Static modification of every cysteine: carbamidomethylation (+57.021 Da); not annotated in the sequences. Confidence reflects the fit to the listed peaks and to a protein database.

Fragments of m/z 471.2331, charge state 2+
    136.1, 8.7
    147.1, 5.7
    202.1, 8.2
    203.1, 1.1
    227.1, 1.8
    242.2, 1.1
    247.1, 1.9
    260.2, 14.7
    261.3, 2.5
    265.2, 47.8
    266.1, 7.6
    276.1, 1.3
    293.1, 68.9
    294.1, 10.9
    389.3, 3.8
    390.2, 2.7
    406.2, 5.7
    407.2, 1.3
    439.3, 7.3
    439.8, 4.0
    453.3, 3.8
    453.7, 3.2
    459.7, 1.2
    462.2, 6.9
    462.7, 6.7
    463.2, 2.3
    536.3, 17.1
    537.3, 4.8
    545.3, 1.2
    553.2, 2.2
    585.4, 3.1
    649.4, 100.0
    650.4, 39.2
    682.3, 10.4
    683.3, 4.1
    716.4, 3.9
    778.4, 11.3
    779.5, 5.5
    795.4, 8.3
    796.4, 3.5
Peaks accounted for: 147.1 (y1); 242.2 (y2-H2O); 260.2 (y2); 265.2 (a2); 293.1 (b2); 389.3 (y3); 406.2 (b3); 407.2 (b3 isotope); 462.2 (precursor-H2O(2+)); 536.3 (y4); 537.3 (y4 isotope); 553.2 (b4); 649.4 (y5); 650.4 (y5 isotope); 682.3 (b5); 683.3 (b5 isotope); 778.4 (y6); 779.5 (y6 isotope); 795.4 (b6); 796.4 (b6 isotope)
Proposed sequence: YEIM[+15.9949]EIK
Posterior probability: 99%
Matched intensity: 81% | Bonds covered: 6 of 6 | Order taken from the database: none

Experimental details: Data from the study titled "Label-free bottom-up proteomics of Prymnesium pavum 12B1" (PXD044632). Sample: Prymnesium parvum. The sample: strain: 12B1; material: lyophilized cell pellet; extract: tryptic peptides (urea/SDS lysate). Proteins were subjected to digestion with trypsin. Fragmentation by CID; spectra measured on Orbitrap Fusion. Fragment tolerance: 0.5 m/z.